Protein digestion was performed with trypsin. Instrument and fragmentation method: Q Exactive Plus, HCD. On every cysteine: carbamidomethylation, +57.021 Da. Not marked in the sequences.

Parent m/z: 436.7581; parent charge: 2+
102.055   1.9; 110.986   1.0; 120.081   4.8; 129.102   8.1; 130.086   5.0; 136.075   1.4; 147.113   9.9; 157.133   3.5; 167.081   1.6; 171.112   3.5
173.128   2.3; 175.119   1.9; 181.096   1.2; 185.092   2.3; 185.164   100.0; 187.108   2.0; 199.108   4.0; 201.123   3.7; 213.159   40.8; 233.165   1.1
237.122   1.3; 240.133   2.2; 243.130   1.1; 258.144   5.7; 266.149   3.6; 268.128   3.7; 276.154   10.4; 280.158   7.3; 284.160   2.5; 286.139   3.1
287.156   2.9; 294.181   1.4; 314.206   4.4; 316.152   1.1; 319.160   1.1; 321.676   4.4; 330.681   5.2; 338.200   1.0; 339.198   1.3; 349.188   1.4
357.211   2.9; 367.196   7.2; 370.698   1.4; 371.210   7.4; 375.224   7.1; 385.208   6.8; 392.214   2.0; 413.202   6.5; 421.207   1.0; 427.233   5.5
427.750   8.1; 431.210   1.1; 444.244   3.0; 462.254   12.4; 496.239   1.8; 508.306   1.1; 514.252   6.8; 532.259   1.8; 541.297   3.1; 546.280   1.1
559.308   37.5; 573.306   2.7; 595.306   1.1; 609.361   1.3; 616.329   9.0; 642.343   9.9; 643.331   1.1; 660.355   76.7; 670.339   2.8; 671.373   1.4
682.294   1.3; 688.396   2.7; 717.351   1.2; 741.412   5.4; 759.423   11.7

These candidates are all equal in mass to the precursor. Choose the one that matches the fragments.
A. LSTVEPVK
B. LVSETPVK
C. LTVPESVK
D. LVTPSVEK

D fits best. The number of matched b and y ions is 3 for A, 5 for B, 6 for C and 11 for D.

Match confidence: 0.99
Peak labels: 102.055 [immonium E] | 129.102 [y1-H2O] | 130.086 [y1-NH3] | 147.113 [y1] | 167.081 [internal PS-H2O] | 171.112 [internal TP-CO] | 173.128 [internal VT-CO] | 181.096 [internal TP-H2O] | 185.092 [internal PS] | 185.164 [a2] | 187.108 [internal SV] | 199.108 [internal TP] | 201.123 [internal VT] | 213.159 [b2] | 258.144 [y2-H2O] | 266.149 [internal PSV-H2O] | 268.128 [internal TPS-H2O] | 276.154 [y2] | 280.158 [y5^2+] | 284.160 [internal PSV] | 286.139 [internal TPS] | 314.206 [b3] | 316.152 [internal SVE] | 321.676 [y6-H2O^2+] | 330.681 [y6^2+] | 357.211 [y3-H2O] | 371.210 [y7-H2O^2+] | 375.224 [y3] | 385.208 [internal VTPS] | 413.202 [internal PSVE] | 427.750 [precursor-H2O^2+] | 444.244 [y4-H2O] | 462.254 [y4] | 541.297 [y5-H2O] | 559.308 [y5] | 642.343 [y6-H2O] | 643.331 [y6-NH3] | 660.355 [y6] | 741.412 [y7-H2O] | 759.423 [y7]